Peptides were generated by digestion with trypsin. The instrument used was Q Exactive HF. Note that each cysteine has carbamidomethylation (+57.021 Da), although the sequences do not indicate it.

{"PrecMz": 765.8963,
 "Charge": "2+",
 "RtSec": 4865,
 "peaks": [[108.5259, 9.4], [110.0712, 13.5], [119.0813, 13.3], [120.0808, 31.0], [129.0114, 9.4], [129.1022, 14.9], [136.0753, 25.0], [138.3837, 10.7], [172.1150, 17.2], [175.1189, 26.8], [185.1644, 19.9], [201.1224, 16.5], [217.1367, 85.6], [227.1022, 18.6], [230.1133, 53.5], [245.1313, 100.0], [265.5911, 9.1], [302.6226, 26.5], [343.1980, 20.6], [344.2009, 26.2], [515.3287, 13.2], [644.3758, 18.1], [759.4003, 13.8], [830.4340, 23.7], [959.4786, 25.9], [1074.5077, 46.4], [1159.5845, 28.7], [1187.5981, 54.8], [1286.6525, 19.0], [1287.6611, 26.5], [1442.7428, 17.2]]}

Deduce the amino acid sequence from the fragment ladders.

At charge 2+, a precursor m/z of 765.8963 gives a neutral mass of 1529.778 Da.

y ladder (C-terminus first), start = water + proton (19.018):
y1 175.1189: +156.1011 = R
y ion 515.3287: +340.2098 = a gap, left open
y ion 644.3758: +129.0471 = E
y ion 759.4003: +115.0245 = D
y ion 830.4340: +71.0337 = A
y ion 959.4786: +129.0446 = E
y ion 1074.5077: +115.0291 = D
y ion 1187.5981: +113.0904 = L/I
y ion 1286.6525: +99.0544 = V
How far from the last y ion to MH+? 244.13 = possibly F + P, or L/I + M

b series, N-terminal residue first, counted from a proton (1.007):
b2 245.1313: +244.1240 = possibly F + P, or L/I + M
b3 344.2009: +99.0696 = V

Combined: {244.1240}VLDEADE{340.2098}R. These steps give only the mass of each gap. Any L could be I.

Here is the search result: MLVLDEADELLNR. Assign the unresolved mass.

ML weighs 244.125, for the gap of 244.1240.
LLN weighs 340.211, for the gap of 340.2098.
Calculated mass 1529.776 Da; observed 1529.778 Da.

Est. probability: 99%
Labelled peaks: [(245.1313, "b2"), (217.1367, "a2"), (1187.5981, "y10"), (1074.5077, "y9"), (175.1189, "y1"), (1287.6611, "y11 13C"), (344.2009, "b3"), (959.4786, "y8"), (830.4340, "y7"), (1286.6525, "y11"), (644.3758, "y5"), (759.4003, "y6"), (515.3287, "y4")]